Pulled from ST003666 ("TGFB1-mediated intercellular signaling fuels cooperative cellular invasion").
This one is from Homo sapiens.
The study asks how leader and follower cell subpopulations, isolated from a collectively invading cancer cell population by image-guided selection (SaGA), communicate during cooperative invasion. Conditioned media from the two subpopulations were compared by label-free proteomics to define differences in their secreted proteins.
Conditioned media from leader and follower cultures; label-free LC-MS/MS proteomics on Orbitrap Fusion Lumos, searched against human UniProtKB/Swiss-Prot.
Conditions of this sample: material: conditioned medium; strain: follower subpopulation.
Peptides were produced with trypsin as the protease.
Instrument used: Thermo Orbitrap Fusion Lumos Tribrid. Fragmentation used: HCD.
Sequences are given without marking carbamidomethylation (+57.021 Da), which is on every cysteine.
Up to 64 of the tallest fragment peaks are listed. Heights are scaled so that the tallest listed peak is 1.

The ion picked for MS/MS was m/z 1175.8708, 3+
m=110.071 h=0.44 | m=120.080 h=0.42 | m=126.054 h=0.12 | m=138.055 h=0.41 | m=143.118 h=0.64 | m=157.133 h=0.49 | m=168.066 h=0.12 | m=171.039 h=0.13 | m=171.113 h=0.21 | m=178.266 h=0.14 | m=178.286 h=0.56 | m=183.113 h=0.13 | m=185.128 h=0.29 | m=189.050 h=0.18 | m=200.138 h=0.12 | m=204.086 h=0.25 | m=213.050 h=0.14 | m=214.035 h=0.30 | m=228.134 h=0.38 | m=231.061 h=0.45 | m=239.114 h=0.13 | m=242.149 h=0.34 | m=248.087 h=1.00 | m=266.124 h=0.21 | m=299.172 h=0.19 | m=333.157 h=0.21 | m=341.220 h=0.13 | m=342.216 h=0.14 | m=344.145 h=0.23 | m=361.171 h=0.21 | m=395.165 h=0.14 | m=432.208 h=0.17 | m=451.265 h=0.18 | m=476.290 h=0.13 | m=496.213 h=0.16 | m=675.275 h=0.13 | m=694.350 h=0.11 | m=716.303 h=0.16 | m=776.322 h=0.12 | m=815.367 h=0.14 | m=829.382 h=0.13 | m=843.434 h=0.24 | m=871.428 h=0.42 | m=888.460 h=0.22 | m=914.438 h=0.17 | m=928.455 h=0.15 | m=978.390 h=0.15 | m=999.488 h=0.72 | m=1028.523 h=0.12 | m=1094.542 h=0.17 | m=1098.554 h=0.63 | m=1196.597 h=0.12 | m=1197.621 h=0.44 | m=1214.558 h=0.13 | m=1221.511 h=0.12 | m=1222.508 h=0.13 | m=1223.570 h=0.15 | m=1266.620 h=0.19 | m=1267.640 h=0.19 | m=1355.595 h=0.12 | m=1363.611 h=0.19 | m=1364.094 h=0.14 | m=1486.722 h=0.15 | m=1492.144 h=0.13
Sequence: GILGYTEHQVVSSDFNSDTHSSTFDAGAGIALND (90%)
Mods: none; Theoretical neutral mass: 3524.5968 Da; Intensity explained: 59%; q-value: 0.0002; Source protein: Glyceraldehyde-3-phosphate dehydrogenase (GAPDH, P04406); Protein's organism: Homo sapiens; Cleavage: one end was not made by the enzyme
Fragment matches: [(110.071, "immonium H"), (120.080, "immonium F"), (143.118, "a2"), (157.133, "int(IA-CO)"), (171.113, "b2"), (185.128, "int(IA)"), (200.138, "int(QV-CO)"), (228.134, "int(QV)"), (231.061, "y2-NH3"), (239.114, "int(TH)"), (242.149, "int(AGI)"), (248.087, "y2"), (266.124, "int(HQ)"), (299.172, "int(ALN)"), (341.220, "b4"), (344.145, "y3-NH3"), (361.171, "y3"), (395.165, "int(EHQ)"), (432.208, "y4"), (496.213, "int(TEHQ)"), (843.434, "a8"), (871.428, "b8"), (999.488, "b9"), (1098.554, "b10"), (1197.621, "b11"), (1267.640, "b12-NH3"), (1486.722, "b14")]